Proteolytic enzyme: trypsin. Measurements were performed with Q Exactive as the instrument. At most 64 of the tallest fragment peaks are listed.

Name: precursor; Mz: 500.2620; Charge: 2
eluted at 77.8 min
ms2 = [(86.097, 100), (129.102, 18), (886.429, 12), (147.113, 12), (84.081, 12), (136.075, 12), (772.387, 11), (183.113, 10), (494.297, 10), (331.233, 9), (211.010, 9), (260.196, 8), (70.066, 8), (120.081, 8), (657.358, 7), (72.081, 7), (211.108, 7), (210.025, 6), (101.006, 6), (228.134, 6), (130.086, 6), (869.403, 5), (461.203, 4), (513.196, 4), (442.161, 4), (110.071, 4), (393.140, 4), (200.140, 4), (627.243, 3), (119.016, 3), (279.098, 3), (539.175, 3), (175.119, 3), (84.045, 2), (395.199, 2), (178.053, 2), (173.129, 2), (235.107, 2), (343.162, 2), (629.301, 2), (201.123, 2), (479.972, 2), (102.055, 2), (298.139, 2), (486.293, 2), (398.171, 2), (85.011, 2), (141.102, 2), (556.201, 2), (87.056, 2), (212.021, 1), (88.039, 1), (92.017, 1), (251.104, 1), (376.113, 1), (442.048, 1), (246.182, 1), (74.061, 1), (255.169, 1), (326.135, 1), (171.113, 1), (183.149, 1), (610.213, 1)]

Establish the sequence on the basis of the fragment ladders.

The 2+ precursor at m/z 500.2620 corresponds to a neutral mass of 998.509 Da.

In the y series, reading runs from the C-terminus and begins at water plus a proton (19.018):
y1 147.113: +128.095 = K
y2 260.196: +113.083 = L/I
y3 331.233: +71.037 = A
y4 494.297: +163.064 = Y
y5 657.358: +163.061 = Y
y6 772.387: +115.029 = D
y7 886.429: +114.042 = N
The last y ion falls 113.09 short of MH+, which corresponds to L/I

From the N-terminus, the b series, with one proton (1.007) as its origin:
b2 228.134: +227.127 = possibly A + R, or L/I + N, or Q + V (order not shown)
b3 343.162: +115.028 = D

Calculated mass 998.507 Da; matched peptide LNDYYALK. The masses do not tell L from I, so that choice is not read from the ladders.

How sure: very high
Labelled peaks: 147.113: y1, 260.196: y2, 331.233: y3, 494.297: y4, 657.358: y5, 772.387: y6, 886.429: y7, 228.134: b2, 343.162: b3, 129.102: y1-18, 130.086: y1-17, 869.403: y7-17, 211.108: b2-17, 326.135: b3-17, 200.140: a2, 235.107: YA internal, 251.104: DY-28 internal, 279.098: DY internal, 393.140: NDY internal, 398.171: YYA internal, 442.161: DYY internal, 513.196: DYYA internal, 556.201: NDYY internal, 84.081: imm K-17, 86.097: imm L/I, 87.056: imm N, 88.039: imm D, 136.075: imm Y